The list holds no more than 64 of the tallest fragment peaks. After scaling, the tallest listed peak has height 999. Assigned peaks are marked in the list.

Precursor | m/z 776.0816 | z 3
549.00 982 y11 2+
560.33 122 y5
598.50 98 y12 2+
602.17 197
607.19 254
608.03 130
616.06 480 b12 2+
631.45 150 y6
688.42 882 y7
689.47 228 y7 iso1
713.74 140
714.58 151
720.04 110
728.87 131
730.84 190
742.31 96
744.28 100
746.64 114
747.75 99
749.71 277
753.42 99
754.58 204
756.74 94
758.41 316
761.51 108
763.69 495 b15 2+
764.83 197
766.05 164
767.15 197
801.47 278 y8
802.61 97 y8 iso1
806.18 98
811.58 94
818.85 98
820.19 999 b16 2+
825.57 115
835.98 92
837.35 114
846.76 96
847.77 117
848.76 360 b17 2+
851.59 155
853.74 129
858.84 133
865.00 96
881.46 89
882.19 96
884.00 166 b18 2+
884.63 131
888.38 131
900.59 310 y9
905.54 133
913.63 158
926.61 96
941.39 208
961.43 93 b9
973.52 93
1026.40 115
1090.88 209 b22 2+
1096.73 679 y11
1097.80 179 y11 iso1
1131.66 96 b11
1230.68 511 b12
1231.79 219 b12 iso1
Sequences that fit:
- GEYGFHGVNIGVPVVLGANGIEK (confident, 99%)
PTMs: none; Monoisotopic mass: 2325.2117 Da; Precursor error: +4.8 ppm; Matched intensity: 56%; Source protein: L-lactate dehydrogenase (ldh, P0C0J3); Residues: 261-283; Neutral mass: 2325.223 Da; Residues whose order the peaks leave open: G1-N9, I10-G11, P13-V14, N19-E22

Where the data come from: The study's record names Mesomycoplasma hyopneumoniae J and Mesomycoplasma hyopneumoniae 7448. The sample: strain: 7448; treatment: control (no stress). Digestion was done with trypsin. For these measurements the instrument was LTQ Orbitrap Elite and fragmentation was done by CID. Fragment m/z values are accurate only to about 0.5.